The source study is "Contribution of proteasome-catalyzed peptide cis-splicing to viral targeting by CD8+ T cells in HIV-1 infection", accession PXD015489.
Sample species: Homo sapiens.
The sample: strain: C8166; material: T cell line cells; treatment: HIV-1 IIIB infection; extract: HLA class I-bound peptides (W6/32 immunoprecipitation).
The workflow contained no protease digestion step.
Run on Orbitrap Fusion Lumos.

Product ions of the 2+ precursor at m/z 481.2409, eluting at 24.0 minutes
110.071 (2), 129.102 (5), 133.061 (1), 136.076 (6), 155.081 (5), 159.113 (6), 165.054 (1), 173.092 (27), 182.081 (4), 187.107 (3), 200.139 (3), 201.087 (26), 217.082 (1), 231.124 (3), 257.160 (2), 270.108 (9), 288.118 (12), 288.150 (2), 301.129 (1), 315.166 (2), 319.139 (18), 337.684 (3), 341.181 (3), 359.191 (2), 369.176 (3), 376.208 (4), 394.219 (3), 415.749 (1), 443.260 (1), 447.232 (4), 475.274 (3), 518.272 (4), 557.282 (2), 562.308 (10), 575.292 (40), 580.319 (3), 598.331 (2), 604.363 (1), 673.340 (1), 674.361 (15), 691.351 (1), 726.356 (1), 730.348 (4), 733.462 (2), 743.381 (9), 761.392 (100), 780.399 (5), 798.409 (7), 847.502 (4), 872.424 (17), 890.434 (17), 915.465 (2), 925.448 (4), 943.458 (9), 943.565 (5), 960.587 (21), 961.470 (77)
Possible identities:
1. AESVGAKHY (99%)
Error: +0.8 ppm | Bonds covered: 8 of 8 | From protein: Ras-related protein Rab-21 (RAB21, Q9UL25) | Residues: 151-159 | Taxon: Homo sapiens | Measured neutral mass: 960.467 Da | Order not fixed by the main ion series: none
Annotated peaks: y7 (761.392); precursor (961.470); y5 (575.292); a2 (173.092); b2 (201.087); y2 (319.139); y8-H2O (872.424); y8 (890.434); y6 (674.361); b3 (288.118); b3-H2O (270.108); y7-H2O (743.381); int SV-CO (159.113); Imm-Y (136.076); b8 (780.399); y1 (182.081); y3 (447.232); y4 (518.272); b4-H2O (369.176); int AK (200.139); y6(2+) (337.684); int GAKH (394.219); int SV (187.107); Imm-H (110.071); int GAK (257.160); int SVGA (315.166); y5(2+) (288.150); y2-H2O (301.129); int ES (217.082)